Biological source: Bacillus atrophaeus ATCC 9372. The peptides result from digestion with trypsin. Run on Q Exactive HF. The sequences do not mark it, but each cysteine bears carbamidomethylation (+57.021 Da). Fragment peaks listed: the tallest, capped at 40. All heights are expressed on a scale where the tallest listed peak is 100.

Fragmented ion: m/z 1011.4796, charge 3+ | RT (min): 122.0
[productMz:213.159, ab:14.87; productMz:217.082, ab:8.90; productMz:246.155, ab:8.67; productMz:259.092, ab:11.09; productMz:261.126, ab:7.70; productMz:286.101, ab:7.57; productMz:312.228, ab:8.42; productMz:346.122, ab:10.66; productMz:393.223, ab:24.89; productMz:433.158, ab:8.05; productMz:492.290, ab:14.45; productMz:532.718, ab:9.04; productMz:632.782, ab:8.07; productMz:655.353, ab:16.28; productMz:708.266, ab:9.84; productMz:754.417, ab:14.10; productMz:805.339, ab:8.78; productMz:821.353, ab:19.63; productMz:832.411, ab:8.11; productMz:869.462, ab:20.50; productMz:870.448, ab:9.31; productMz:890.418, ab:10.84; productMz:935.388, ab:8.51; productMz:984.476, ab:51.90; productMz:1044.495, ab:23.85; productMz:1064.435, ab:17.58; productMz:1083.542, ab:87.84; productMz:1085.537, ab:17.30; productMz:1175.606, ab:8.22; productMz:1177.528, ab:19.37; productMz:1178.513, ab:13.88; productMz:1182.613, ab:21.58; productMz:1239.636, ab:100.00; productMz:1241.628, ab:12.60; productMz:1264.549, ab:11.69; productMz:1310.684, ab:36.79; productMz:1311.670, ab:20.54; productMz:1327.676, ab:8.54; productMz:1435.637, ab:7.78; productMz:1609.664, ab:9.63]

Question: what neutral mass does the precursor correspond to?
3031.417 Da, the result of (m/z minus 1.00728) times 3.

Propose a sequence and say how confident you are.
IM(+15.99)DGQM(+15.99)LNELSSEELAGVVDDVYVFAR
ID confidence: 99%

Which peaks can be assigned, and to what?
217.082: int. SE, 246.155: y2, 259.092: int. EE, 261.126: b2, 346.122: int. SEE, 393.223: y3, 433.158: int. SSEE, 492.290: y4, 655.353: y5, 708.266: b6, 754.417: y6, 821.353: b7, 832.411: y15-H2O++, 935.388: b8, 984.476: y8, 1064.435: b9, 1083.542: y9, 1177.528: b10, 1182.613: y10, 1239.636: y11, 1264.549: b11, 1609.664: b14

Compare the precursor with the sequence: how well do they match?
The calculated m/z equals 1011.4791; accordingly, the error equals +0.5 ppm.